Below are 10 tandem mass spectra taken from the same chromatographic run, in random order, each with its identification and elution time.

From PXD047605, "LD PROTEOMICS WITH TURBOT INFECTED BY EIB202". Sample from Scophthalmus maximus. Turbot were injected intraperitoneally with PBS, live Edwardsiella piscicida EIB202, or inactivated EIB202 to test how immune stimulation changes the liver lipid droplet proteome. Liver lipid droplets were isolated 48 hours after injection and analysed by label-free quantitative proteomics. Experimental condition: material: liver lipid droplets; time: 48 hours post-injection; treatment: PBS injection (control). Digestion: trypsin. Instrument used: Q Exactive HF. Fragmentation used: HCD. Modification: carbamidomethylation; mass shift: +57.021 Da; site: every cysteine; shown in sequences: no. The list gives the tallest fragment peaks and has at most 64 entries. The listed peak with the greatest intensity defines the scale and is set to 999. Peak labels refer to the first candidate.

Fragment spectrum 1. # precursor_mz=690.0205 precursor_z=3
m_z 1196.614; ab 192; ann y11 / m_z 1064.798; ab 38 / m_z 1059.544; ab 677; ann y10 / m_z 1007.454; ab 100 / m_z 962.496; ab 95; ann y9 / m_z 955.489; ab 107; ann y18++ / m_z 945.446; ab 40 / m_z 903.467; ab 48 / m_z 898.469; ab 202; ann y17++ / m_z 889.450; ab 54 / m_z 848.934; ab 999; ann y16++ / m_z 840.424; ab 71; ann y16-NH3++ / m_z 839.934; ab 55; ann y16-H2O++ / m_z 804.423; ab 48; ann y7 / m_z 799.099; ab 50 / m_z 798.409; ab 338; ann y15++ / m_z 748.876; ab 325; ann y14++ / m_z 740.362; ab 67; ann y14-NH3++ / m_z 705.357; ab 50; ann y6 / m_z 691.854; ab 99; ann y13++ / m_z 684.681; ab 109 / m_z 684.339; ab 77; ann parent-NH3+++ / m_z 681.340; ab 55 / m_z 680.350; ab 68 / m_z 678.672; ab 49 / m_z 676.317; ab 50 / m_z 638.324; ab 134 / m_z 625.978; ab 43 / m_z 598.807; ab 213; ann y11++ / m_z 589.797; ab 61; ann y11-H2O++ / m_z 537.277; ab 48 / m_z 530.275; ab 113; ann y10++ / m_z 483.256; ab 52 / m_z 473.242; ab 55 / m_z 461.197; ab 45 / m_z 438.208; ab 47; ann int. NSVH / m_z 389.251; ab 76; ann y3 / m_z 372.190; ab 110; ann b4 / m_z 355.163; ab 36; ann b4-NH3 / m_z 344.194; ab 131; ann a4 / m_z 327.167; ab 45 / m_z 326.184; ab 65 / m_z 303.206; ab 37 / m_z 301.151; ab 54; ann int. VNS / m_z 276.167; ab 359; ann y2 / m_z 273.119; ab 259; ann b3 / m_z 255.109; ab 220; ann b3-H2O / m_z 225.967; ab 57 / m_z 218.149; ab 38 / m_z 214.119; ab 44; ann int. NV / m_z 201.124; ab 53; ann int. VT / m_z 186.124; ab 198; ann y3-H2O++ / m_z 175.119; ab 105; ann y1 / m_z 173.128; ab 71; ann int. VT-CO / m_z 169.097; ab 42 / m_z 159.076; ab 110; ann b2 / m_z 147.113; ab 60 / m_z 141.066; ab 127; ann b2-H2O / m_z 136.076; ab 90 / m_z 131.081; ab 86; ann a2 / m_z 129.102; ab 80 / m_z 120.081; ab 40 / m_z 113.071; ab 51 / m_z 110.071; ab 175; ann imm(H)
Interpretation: GTNVTVNSVHPGTVNSDLTR - near certain, 99%
Eluted at 21.9 min

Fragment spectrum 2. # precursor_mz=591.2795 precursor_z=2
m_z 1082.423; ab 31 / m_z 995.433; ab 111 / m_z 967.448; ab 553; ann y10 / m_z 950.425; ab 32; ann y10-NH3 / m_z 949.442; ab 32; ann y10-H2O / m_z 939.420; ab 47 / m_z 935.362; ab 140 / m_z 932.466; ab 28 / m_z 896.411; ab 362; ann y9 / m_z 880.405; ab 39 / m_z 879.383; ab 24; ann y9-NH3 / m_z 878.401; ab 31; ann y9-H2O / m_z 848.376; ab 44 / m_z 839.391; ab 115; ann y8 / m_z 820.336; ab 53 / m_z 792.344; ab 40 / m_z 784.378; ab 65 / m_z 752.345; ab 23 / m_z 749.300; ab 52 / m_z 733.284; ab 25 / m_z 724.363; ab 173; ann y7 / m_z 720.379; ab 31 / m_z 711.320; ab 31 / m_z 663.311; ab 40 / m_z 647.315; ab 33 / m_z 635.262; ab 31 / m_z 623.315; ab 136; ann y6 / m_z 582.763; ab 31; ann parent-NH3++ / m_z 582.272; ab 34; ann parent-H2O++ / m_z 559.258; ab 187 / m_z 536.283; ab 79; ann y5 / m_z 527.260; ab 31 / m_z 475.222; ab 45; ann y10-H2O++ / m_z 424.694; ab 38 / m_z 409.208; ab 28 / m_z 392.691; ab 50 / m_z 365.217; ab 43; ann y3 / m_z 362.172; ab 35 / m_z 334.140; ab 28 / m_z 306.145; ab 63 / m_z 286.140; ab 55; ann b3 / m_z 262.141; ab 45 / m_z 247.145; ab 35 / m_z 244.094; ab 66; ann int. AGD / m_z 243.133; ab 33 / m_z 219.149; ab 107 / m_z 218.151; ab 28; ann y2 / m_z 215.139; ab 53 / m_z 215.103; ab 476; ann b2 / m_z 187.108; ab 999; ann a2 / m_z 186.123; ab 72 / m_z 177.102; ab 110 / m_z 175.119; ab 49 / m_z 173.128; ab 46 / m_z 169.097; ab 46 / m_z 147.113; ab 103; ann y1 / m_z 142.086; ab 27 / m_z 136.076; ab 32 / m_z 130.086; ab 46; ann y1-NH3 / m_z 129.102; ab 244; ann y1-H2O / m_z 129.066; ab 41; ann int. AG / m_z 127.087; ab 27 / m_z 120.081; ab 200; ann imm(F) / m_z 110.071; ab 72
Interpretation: DVAGDTSGNFAK - very likely, 90%
Eluted at 10.6 min

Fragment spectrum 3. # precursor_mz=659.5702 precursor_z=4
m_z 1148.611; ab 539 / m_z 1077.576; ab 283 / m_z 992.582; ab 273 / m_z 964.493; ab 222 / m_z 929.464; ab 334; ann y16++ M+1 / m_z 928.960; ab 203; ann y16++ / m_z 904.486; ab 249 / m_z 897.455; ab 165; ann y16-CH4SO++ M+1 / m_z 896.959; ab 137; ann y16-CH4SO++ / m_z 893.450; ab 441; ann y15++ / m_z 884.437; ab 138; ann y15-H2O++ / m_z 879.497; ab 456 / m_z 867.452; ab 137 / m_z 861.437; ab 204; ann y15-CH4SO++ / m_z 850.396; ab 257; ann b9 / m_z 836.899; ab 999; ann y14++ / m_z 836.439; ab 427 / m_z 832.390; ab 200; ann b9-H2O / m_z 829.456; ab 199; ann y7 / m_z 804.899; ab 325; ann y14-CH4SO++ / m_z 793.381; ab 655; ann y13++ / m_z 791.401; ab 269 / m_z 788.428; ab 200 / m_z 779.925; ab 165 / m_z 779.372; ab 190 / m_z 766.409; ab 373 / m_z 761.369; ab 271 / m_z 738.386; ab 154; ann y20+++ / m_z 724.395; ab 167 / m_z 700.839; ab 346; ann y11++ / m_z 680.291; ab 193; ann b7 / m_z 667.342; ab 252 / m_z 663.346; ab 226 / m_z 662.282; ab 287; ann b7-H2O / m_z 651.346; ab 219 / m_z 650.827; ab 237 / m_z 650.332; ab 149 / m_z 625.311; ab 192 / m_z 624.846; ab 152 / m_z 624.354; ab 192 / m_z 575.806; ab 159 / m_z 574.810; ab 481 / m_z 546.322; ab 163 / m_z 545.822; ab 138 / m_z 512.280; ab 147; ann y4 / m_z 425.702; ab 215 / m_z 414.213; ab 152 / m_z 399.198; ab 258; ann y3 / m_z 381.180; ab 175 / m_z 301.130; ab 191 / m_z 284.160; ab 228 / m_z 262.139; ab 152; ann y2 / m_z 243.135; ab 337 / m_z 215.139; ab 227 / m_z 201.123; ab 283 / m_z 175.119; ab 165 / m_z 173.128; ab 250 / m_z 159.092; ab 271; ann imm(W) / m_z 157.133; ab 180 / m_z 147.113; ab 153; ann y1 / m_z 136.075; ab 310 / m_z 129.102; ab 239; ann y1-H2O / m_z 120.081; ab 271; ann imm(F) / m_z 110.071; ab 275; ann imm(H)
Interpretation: TSM[Oxidation]SGLSVALSGQWM[Oxidation]THFGIIHDK - near certain, 99%
Eluted at 54.3 min

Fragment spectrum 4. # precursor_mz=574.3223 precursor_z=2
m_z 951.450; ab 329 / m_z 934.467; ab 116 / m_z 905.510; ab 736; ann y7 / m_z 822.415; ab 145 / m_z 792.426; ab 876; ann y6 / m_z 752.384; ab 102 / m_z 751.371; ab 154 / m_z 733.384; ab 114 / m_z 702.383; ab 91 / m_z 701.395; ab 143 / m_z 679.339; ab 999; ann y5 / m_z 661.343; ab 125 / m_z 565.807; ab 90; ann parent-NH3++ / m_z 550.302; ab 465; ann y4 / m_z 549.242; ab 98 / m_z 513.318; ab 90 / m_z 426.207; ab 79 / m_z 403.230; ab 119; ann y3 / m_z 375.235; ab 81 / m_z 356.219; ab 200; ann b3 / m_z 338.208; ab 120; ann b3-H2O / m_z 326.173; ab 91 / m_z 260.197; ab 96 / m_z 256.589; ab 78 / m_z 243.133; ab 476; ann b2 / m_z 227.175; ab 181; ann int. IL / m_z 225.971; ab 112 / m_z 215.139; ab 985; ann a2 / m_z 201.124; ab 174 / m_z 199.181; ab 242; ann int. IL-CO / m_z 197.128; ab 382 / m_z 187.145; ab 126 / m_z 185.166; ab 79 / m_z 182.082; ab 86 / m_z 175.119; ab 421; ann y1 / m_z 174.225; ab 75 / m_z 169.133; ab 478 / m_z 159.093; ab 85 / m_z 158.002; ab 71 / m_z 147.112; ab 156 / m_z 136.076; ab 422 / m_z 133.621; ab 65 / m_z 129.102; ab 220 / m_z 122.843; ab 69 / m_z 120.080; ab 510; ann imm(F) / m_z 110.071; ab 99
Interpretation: EILLEFLDR - near certain, 99%
Eluted at 69.7 min

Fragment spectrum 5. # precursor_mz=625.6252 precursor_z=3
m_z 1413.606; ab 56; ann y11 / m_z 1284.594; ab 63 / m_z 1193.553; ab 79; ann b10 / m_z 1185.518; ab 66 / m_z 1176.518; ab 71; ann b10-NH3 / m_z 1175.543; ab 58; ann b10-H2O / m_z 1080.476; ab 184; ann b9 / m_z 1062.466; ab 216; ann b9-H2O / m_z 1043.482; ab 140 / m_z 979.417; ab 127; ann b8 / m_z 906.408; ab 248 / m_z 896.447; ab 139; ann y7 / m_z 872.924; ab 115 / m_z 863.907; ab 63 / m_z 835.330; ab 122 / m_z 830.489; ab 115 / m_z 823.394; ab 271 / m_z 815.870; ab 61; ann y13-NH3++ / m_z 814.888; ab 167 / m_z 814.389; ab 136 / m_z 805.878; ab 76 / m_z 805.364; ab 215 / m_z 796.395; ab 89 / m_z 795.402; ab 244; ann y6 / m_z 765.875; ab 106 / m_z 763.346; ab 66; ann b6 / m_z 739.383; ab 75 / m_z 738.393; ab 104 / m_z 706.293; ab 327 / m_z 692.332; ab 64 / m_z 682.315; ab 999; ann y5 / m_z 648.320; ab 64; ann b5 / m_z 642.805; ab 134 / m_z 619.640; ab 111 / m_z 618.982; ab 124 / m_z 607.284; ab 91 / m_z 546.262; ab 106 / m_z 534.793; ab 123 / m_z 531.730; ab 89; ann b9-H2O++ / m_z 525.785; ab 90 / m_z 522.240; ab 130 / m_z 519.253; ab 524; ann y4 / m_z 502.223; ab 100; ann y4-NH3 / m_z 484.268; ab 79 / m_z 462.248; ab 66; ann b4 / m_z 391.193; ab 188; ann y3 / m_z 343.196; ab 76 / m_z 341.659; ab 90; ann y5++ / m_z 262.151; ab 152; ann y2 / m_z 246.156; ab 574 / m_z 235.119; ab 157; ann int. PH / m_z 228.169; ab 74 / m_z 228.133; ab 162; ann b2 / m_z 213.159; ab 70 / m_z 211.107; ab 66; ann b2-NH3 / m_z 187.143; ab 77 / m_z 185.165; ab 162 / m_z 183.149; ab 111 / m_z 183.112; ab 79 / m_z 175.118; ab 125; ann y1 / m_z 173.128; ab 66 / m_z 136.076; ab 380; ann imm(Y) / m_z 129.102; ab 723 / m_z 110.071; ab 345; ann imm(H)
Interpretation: LNPHWDSETLYQESR - near certain, 99%
Probably co-isolated: KVDFVAGLHTVCGAGDAR, 3+, precursor 624.98. Ions: 228.169 (b2), 246.156 (y2), 343.196 (b3), 546.262 (y6), 706.293 (y7), 805.364 (y8), 906.408 (y9)
Eluted at 28.2 min

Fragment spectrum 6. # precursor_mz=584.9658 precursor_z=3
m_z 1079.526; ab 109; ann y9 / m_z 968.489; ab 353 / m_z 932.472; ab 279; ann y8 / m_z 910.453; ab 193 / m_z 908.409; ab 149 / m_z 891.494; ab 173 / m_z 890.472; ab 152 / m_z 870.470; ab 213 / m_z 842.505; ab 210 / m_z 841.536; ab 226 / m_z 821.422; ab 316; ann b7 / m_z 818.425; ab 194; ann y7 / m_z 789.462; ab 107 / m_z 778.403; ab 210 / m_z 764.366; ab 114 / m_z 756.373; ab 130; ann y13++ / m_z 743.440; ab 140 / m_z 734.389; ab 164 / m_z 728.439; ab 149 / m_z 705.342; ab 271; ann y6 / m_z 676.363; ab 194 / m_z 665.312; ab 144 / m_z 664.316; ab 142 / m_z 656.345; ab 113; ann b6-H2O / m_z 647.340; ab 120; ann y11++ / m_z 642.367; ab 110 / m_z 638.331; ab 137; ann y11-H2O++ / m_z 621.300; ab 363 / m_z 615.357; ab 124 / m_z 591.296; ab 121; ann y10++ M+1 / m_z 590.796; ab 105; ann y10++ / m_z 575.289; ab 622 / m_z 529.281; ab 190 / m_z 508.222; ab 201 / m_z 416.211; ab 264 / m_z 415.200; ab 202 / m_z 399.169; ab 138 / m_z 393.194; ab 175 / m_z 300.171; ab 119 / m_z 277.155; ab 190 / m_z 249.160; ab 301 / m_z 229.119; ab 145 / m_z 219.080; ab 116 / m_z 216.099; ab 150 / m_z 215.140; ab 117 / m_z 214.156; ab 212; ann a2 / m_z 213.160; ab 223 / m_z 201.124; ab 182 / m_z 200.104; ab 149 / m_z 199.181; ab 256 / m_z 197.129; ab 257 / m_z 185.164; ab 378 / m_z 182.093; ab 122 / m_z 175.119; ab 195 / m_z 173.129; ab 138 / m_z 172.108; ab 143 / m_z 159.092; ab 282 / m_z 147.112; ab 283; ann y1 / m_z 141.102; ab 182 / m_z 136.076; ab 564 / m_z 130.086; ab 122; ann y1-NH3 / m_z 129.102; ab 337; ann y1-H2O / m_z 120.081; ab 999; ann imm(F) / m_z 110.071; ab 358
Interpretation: QISMLTFNLDEEGKK - near certain, 99%
Probably co-isolated: QAFSLIDMSR, 2+, precursor 584.29. Ions: 175.119 (y1), 200.104 (b2), 393.194 (y3), 508.222 (y4), 621.300 (y5), 734.389 (y6), 968.489 (y8)
Eluted at 47.8 min

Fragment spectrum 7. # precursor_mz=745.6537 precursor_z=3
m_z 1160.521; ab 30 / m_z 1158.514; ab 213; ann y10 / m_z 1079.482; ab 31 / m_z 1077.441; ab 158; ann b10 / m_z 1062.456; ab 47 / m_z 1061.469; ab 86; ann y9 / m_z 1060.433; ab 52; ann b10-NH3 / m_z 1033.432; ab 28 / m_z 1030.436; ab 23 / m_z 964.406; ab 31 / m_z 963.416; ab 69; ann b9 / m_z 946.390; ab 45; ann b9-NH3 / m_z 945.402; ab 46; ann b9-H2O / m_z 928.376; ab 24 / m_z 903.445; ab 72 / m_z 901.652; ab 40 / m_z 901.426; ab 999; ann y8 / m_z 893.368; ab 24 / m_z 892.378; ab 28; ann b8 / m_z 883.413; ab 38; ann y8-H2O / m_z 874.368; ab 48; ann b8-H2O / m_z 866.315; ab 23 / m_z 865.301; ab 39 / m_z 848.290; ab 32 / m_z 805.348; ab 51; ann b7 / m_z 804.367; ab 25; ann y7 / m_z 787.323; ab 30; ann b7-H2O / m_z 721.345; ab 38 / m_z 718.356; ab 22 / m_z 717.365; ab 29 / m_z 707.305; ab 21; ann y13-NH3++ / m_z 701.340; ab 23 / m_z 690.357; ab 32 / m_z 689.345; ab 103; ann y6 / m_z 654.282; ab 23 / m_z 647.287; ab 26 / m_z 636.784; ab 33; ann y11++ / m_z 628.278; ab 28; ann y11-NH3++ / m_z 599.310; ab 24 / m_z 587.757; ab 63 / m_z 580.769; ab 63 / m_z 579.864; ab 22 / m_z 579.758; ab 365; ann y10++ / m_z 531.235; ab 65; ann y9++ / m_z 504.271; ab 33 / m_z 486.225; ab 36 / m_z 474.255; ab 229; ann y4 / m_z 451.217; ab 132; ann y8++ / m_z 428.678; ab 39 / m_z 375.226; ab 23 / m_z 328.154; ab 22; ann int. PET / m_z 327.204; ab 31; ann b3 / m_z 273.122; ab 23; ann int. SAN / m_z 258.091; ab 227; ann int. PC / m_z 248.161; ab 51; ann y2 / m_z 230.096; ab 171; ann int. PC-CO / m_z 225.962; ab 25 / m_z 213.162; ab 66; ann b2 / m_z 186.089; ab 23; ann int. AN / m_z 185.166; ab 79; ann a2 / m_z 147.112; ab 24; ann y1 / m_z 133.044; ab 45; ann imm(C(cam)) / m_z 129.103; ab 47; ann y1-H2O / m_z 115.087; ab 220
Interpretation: VLNCCGTSANPCPDSQPETK - near certain, 99%
Eluted at 11.3 min

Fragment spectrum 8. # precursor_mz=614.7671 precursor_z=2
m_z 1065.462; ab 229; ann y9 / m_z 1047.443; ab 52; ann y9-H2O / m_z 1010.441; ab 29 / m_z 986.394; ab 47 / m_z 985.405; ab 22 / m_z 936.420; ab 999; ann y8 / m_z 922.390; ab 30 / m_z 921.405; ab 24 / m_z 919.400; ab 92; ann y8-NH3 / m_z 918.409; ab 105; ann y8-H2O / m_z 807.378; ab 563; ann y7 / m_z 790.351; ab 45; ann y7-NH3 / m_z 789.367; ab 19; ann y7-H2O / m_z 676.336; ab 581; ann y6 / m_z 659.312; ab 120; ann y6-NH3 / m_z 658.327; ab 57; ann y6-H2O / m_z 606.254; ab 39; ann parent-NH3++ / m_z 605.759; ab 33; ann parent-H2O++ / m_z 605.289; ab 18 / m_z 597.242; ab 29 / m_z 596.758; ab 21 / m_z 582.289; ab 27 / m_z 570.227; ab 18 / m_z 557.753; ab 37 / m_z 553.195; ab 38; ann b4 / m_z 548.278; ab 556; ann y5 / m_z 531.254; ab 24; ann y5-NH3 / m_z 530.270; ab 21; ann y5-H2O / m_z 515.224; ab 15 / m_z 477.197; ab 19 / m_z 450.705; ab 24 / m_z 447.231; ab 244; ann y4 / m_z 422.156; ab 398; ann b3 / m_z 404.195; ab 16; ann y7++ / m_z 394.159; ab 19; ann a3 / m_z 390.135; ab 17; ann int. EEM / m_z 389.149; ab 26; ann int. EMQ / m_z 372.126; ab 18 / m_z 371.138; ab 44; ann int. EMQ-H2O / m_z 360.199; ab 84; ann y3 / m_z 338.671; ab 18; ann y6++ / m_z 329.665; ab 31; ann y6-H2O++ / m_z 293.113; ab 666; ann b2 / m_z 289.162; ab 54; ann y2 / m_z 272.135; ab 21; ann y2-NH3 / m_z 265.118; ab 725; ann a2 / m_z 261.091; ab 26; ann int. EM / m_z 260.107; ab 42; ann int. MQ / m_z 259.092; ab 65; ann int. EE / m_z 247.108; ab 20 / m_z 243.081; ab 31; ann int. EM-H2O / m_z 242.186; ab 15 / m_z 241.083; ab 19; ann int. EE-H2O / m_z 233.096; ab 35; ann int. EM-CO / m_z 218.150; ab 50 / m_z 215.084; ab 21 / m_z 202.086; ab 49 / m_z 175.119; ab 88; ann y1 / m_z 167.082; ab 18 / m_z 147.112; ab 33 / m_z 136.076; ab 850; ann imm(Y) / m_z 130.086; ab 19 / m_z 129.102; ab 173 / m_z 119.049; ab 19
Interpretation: YEEMQTSANR - near certain, 99%
Eluted at 6.0 min

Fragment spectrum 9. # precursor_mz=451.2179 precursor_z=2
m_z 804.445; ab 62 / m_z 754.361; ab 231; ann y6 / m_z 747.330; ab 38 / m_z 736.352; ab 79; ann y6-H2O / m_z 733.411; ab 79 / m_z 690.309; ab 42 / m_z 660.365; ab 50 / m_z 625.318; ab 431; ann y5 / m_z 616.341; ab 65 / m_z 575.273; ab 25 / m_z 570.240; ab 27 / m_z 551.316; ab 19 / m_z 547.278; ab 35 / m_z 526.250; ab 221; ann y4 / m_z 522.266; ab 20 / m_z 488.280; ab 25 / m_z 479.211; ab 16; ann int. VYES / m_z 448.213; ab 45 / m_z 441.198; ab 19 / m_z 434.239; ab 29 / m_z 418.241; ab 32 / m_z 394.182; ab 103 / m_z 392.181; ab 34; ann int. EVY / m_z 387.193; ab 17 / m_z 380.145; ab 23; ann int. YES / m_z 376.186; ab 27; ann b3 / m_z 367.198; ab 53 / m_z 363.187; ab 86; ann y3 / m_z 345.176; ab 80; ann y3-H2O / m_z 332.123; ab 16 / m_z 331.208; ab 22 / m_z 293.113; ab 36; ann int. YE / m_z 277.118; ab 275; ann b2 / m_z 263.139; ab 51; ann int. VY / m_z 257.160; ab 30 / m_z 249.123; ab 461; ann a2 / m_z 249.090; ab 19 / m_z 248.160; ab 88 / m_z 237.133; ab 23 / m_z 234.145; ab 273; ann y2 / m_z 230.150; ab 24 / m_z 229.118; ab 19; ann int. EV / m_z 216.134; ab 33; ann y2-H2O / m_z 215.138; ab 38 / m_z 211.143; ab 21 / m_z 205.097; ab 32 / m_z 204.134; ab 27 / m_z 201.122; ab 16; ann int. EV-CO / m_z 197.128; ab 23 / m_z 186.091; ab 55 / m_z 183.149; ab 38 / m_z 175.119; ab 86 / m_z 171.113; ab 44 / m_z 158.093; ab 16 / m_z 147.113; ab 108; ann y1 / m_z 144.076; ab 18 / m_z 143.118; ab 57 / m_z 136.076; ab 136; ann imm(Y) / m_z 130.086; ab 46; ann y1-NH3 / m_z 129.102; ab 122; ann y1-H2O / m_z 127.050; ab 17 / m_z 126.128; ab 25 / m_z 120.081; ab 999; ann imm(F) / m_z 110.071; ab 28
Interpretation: FEVYESK - near certain, 99%
Eluted at 13.8 min

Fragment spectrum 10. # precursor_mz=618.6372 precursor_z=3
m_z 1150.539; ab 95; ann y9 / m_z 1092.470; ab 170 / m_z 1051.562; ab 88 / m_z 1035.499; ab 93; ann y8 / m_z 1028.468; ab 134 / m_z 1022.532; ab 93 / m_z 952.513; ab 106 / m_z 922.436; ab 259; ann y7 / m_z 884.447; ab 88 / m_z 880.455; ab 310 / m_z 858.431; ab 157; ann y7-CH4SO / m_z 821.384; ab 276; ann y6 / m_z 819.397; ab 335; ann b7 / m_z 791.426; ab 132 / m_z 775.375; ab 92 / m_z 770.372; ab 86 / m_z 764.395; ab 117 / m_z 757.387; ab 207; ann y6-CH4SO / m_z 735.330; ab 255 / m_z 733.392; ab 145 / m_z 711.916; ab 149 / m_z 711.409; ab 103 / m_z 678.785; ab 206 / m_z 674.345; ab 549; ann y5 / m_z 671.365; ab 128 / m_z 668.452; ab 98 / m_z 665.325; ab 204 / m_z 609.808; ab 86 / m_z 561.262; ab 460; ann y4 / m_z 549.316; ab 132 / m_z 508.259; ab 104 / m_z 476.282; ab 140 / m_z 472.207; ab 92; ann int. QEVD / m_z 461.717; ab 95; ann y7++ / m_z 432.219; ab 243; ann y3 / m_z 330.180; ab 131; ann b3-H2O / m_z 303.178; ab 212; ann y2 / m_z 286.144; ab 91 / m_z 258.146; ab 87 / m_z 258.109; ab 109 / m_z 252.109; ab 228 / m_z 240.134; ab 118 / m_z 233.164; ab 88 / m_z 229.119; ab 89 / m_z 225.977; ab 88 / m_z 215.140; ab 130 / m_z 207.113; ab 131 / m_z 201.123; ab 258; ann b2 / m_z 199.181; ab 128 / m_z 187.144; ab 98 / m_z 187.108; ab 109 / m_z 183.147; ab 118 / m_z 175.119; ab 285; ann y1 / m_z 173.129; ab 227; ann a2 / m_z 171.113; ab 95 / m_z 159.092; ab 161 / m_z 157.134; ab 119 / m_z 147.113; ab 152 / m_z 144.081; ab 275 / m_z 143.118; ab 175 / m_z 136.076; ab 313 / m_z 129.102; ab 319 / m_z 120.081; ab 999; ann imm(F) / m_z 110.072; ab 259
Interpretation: ISFQEVDITM[Oxidation]LEEQR - near certain, 99%
Eluted at 56.1 min